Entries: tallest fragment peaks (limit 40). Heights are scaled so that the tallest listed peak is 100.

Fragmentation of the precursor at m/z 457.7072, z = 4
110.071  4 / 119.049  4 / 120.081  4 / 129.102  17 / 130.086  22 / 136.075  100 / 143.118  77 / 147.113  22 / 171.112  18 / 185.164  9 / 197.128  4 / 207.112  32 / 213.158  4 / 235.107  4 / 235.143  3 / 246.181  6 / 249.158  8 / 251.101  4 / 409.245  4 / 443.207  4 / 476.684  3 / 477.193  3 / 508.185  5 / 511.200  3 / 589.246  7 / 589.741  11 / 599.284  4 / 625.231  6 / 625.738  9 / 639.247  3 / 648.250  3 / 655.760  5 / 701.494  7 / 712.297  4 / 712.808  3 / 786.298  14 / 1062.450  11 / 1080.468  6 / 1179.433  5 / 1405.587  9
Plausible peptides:
1) GLAYIDDYLNQDYVK and a calcium ion in place of two protons (+37.947 Da), position not fixed by the fragments: 90%
Observed mass: 1826.800 Da
Peak annotations: 129.102 y1-H2O+, 130.086 y1-NH3+, 136.075 imm(Y), 143.118 a2+, 147.113 y1+, 171.112 b2+, 207.112 int(AY-CO), 235.107 int(AY), 246.181 y2+, 409.245 y3+, 655.760 y10++, 712.297 y11++, 786.298 b7+, 1062.450 b9+, 1405.587 y11-H2O+

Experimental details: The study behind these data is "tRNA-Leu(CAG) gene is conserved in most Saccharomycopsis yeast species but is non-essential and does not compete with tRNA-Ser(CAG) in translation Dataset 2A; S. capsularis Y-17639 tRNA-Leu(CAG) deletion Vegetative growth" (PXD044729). The sample is from Saccharomycopsis capsularis. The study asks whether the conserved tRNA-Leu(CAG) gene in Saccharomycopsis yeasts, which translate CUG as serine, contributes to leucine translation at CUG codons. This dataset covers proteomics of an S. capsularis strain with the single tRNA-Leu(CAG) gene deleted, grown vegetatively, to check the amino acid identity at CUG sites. The proteins underwent trypsin digestion. Mass spectrometer: Q Exactive. Multiply charged fragments may be listed at their singly charged m/z, since the data were charge-deconvoluted.